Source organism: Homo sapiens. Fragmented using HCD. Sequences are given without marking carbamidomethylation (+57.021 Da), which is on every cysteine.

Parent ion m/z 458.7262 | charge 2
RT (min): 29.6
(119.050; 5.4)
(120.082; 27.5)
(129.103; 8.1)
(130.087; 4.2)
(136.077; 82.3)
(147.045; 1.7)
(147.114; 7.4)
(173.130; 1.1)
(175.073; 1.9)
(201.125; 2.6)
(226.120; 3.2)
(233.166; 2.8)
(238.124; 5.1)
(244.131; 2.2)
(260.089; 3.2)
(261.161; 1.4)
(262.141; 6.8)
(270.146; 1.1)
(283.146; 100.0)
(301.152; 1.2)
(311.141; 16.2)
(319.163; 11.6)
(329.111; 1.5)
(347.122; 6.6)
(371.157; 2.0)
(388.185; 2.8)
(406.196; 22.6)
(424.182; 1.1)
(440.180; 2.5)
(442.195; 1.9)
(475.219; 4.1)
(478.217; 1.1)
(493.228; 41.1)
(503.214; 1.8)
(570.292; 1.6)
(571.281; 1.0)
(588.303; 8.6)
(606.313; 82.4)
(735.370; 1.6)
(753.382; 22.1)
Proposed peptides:
- YFLSSGDK 99%
Precursor error: +4.4 ppm
Matched intensity: 94%
Bond coverage: 7 of 7
Protein: Phytanoyl-CoA dioxygenase domain-containing protein 1 (PHYHD1, Q5SRE7)
Location: 69-76
Organism: Homo sapiens
Precursor neutral mass: 915.438 Da
Residues the ladder does not order: none
Assignments: imm F = 120.082 | y1-H2O = 129.103 | y1-NH3 = 130.087 | imm Y = 136.077 | y1 = 147.114 | LS-CO internal = 173.130 | SS internal = 175.073 | LS internal = 201.125 | FL-CO internal = 233.166 | y2-H2O = 244.131 | SGD internal = 260.089 | FL internal = 261.161 | y2 = 262.141 | a2 = 283.146 | y3-H2O = 301.152 | b2 = 311.141 | y3 = 319.163 | SSGD internal = 347.122 | y4-H2O = 388.185 | y4 = 406.196 | y5-H2O = 475.219 | y5 = 493.228 | y6-H2O = 588.303 | y6 = 606.313 | y7-H2O = 735.370 | y7 = 753.382